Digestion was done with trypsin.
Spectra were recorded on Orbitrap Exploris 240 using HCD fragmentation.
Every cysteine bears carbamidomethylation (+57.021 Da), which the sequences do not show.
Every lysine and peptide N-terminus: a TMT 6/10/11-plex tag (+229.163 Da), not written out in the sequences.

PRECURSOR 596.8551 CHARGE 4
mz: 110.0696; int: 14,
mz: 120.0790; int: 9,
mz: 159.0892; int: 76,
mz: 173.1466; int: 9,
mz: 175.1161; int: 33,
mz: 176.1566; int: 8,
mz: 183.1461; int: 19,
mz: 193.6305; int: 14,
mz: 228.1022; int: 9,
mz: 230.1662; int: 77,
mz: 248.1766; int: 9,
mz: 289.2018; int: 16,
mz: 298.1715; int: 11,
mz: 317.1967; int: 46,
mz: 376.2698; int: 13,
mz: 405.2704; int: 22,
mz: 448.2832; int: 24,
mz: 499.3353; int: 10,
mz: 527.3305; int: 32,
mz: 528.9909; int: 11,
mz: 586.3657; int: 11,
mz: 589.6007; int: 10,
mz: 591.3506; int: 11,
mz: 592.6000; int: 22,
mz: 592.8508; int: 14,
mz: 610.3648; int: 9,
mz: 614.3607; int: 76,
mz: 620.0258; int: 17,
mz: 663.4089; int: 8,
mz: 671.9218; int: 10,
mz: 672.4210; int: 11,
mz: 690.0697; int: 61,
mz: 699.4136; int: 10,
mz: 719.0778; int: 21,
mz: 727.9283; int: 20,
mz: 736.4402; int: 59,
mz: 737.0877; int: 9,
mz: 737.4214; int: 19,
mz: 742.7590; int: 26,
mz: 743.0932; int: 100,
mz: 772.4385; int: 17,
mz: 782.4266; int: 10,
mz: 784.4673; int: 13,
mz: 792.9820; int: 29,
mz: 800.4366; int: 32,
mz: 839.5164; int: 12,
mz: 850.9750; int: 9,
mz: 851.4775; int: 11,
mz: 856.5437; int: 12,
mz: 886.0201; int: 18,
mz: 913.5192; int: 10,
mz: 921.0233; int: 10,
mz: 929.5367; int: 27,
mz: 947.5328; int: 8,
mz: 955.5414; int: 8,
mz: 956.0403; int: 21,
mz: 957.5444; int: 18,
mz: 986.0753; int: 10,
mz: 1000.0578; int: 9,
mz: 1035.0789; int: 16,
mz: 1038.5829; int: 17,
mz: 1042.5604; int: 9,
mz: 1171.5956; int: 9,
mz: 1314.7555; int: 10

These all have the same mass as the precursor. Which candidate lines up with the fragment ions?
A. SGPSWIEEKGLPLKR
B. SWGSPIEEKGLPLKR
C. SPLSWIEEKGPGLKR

Choose C, SPLSWIEEKGPGLKR.

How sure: 99%
Labelled peaks: 159.0892 [imm. W], 175.1161 [y1+], 230.1662 [cleaved tag], 289.2018 [a1+], 298.1715 [internal PLS], 317.1967 [b1+], 405.2704 [y7+++], 448.2832 [y8+++], 499.3353 [a3+], 527.3305 [b3+], 528.9909 [y10+++], 586.3657 [a4+], 592.6000 [precursor-NH3++++], 592.8508 [precursor-NH3++++ M+1], 614.3607 [b4+], 620.0258 [y12+++], 663.4089 [y8-NH3++], 671.9218 [y8++], 672.4210 [y8++ M+1], 690.0697 [y14+++], 727.9283 [y9-NH3++], 736.4402 [y9++], 772.4385 [a5+], 782.4266 [b5-H2O+], 784.4673 [y10-NH3++], 792.9820 [y10++], 800.4366 [b5+], 839.5164 [y6-NH3+], 856.5437 [y6+], 886.0201 [y11++], 913.5192 [b6+], 921.0233 [y12-NH3++], 929.5367 [y12++], 986.0753 [y13++], 1042.5604 [b7+], 1171.5956 [b8+]